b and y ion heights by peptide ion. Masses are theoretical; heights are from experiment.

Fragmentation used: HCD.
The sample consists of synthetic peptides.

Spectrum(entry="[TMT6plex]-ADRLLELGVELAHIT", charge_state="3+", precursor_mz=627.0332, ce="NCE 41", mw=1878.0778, msms={233.150: (100, "y2"), 286.671: (100, "b3++"), 370.208: (200, "y3"), 399.755: (100, "b5++"), 416.234: (200, "b2"), 464.277: (500, "b6++"), 520.819: (200, "b7++"), 549.329: (1400, "b8++"), 598.864: (2000, "b9++"), 663.385: (10000, "b10++"), 719.927: (3799, "b11++"), 755.446: (1899, "b12++"), 927.546: (100, "b6"), 1097.652: (200, "b8"), 1196.720: (100, "b9"), 1325.763: (500, "b10")})

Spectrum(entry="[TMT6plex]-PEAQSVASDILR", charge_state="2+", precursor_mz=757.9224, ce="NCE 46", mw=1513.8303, msms={175.119: (10000, "y1"), 288.203: (1200, "y2"), 327.223: (200, "b1"), 401.287: (5000, "y3"), 456.266: (3501, "b2"), 516.314: (300, "y4"), 527.303: (1899, "b3"), 603.346: (100, "y5"), 655.361: (1700, "b4"), 674.383: (300, "y6"), 742.393: (2000, "b5"), 773.452: (200, "y7"), 841.462: (500, "b6"), 860.484: (300, "y8"), 1114.558: (300, "b9"), 1340.726: (200, "b11")})

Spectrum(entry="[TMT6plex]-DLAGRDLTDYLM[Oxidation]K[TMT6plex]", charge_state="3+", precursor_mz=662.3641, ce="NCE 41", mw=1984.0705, msms={345.197: (3501, "b1"), 371.724: (1000, "b5++"), 376.276: (3701, "y1"), 429.238: (3000, "b6++"), 458.281: (1100, "b2"), 485.780: (200, "b7++"), 523.311: (600, "y2"), 529.318: (1500, "b3"), 536.303: (500, "b8++"), 586.340: (800, "b4"), 593.817: (10000, "b9++"), 636.395: (200, "y3"), 675.349: (1100, "b10++"), 731.891: (700, "b11++"), 742.441: (100, "b5"), 799.459: (200, "y4"), 857.468: (200, "b6"), 914.485: (100, "y5"), 1186.627: (500, "b9")})

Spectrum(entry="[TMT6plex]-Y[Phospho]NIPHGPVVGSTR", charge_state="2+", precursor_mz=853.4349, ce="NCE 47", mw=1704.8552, msms={175.119: (2200, "y1"), 276.167: (600, "y2"), 420.220: (1100, "y4"), 455.249: (100, "y9++"), 473.200: (5298, "b1"), 496.234: (600, "b6++"), 519.289: (700, "y5"), 587.243: (10000, "b2"), 618.357: (200, "y6"), 672.339: (4500, "b10++"), 700.327: (3301, "b3"), 715.410: (1100, "y7"), 772.431: (1600, "y8"), 797.380: (300, "b4"), 909.490: (500, "y9"), 934.439: (200, "b5"), 1006.543: (1801, "y10"), 1119.627: (200, "y11")})

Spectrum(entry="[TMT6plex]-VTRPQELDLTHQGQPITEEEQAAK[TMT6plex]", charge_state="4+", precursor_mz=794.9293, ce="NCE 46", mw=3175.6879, msms={293.697: (200, "b3++"), 329.239: (1000, "b1"), 342.224: (200, "b4++"), 376.276: (3501, "y1"), 406.253: (100, "b5++"), 430.286: (400, "b2"), 447.313: (3401, "y2"), 470.774: (800, "b6++"), 507.286: (300, "b11+++"), 518.350: (2400, "y3"), 527.316: (400, "b7++"), 549.972: (400, "b12+++"), 568.979: (600, "b13+++"), 584.830: (10000, "b8++"), 586.387: (300, "b3"), 611.665: (100, "b14+++"), 641.372: (2300, "b9++"), 646.409: (900, "y4"), 691.896: (3101, "b10++"), 760.425: (700, "b11++"), 775.451: (600, "y5"), 811.499: (100, "b5"), 824.454: (200, "b12++"), 852.965: (200, "b13++"), 904.494: (300, "y6"), 940.541: (300, "b6"), 1033.536: (200, "y7"), 1053.625: (100, "b7"), 1134.584: (300, "y8"), 1168.652: (1700, "b8"), 1281.736: (300, "b9"), 1382.784: (500, "b10")})

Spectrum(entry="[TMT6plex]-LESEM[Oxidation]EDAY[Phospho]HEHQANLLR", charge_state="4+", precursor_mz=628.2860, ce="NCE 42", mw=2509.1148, msms={175.119: (5601, "y1"), 288.203: (1600, "y2"), 343.254: (4500, "b1"), 401.287: (1100, "y3"), 426.246: (900, "y7++"), 472.297: (9399, "b2"), 515.330: (3101, "y4"), 559.329: (8999, "b3"), 586.367: (5400, "y5"), 680.812: (1100, "y10++"), 688.371: (10000, "b4"), 714.426: (5098, "y6"), 716.330: (2000, "y11++"), 773.844: (1200, "y12++"), 835.407: (700, "b5"), 851.485: (5801, "y7"), 980.527: (3301, "y8"), 1117.586: (1300, "y9")})

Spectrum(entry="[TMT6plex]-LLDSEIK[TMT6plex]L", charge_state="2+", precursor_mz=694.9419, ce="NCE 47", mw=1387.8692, msms={343.254: (10000, "b1"), 456.338: (2300, "b2"), 489.360: (3701, "y2"), 571.365: (6699, "b3"), 602.444: (1300, "y3"), 629.395: (100, "b7++"), 658.397: (1801, "b4"), 731.486: (300, "y4"), 787.440: (3601, "b5"), 818.518: (800, "y5"), 900.524: (600, "b6"), 933.545: (600, "y6"), 1046.630: (300, "y7")})

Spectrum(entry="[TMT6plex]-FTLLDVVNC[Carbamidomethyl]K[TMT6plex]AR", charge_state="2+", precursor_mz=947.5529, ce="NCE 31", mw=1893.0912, msms={175.119: (4099, "y1"), 246.156: (800, "y2"), 377.239: (7202, "b1"), 478.286: (7002, "b2"), 538.316: (3301, "y7++"), 591.370: (6299, "b3"), 595.829: (600, "y8++"), 603.414: (1000, "y3"), 704.454: (3101, "b4"), 759.437: (1100, "y11++"), 763.445: (900, "y4"), 819.481: (10000, "b5"), 824.978: (1100, "b10++"), 860.497: (3601, "b11++"), 877.488: (2000, "y5"), 918.550: (2500, "b6")})

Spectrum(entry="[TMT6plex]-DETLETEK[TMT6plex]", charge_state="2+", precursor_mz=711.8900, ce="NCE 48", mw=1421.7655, msms={345.197: (10000, "b1"), 376.276: (4500, "y1"), 474.240: (6899, "b2"), 505.318: (1400, "y2"), 575.287: (5400, "b3"), 606.366: (1600, "y3"), 688.371: (1899, "b4"), 735.409: (600, "y4"), 817.414: (1600, "b5"), 848.493: (300, "y5"), 918.462: (300, "b6"), 949.540: (100, "y6"), 1047.504: (100, "b7")})

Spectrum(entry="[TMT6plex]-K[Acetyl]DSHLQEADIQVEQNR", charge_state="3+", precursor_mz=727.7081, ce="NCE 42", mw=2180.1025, msms={175.119: (1700, "y1"), 289.162: (500, "y2"), 301.671: (200, "b3++"), 370.200: (10000, "b4++"), 400.276: (1100, "b1"), 417.220: (1899, "y3"), 426.742: (2100, "b5++"), 490.772: (2600, "b6++"), 515.303: (5400, "b2"), 546.263: (1300, "y4"), 555.293: (1200, "b7++"), 590.812: (400, "b8++"), 602.335: (3601, "b3"), 645.331: (1300, "y5"), 648.325: (1700, "b9++"), 704.867: (100, "b10++"), 739.394: (3201, "b4"), 773.390: (1300, "y6"), 852.478: (700, "b5"), 886.474: (2000, "y7"), 1001.501: (900, "y8"), 1072.538: (1100, "y9"), 1201.581: (900, "y10"), 1295.643: (100, "b9"), 1329.639: (400, "y11"), 1442.723: (100, "y12")})